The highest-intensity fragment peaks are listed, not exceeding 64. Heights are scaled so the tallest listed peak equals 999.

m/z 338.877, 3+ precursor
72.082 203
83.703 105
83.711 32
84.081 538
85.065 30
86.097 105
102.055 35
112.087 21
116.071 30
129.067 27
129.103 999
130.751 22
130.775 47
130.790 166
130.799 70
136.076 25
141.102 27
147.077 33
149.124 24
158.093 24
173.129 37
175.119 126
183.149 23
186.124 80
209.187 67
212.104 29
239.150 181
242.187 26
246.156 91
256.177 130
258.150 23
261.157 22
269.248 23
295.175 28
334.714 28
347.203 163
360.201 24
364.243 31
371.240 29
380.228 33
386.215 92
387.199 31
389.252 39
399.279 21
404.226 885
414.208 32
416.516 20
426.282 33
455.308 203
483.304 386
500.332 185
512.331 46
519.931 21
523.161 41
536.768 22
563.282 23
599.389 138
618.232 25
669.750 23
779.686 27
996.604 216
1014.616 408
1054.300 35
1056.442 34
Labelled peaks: 175.119 y1 +R, 246.156 y2 +A, 347.203 y3 +T, 404.226 y4 +G, 295.175 y6²⁺ +GK, 380.228 y8²⁺ +IG, 256.177 b2 +VR, 426.282 b4 +IG, 483.304 b5 +G, 334.714 b7²⁺ +KG, 158.093 y1-NH3, 386.215 y4-H2O, 387.199 y4-NH3, 258.150 y5-NH3²⁺, 239.150 b2-NH3, 455.308 a5, 1014.616 prec, 72.082 imm V, 84.081 imm K-NH3, 86.097 imm L/I, 112.087 imm R-NH3
Proposed sequence: VRIGGKGTAR
How sure: secure, 99%
Alternatives: none found
PTMs: none | Formula: C42H79N17O12 | Calculated monoisotopic mass: 1013.6094 Da | Share of listed intensity explained: 55% | Cleavages seen: 7 of 9 | Order not fixed by the main ion series: V1-R2, I3-G4

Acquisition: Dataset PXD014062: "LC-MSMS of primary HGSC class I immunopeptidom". The sample comes from Homo sapiens. Sample conditions: material: ovarian tumor tissue; clinical group: high-grade serous ovarian carcinoma; extract: MHC class I immunoprecipitated peptides (W6/32). These peptides were analyzed without prior protease digestion. Instrument | Q Exactive HF.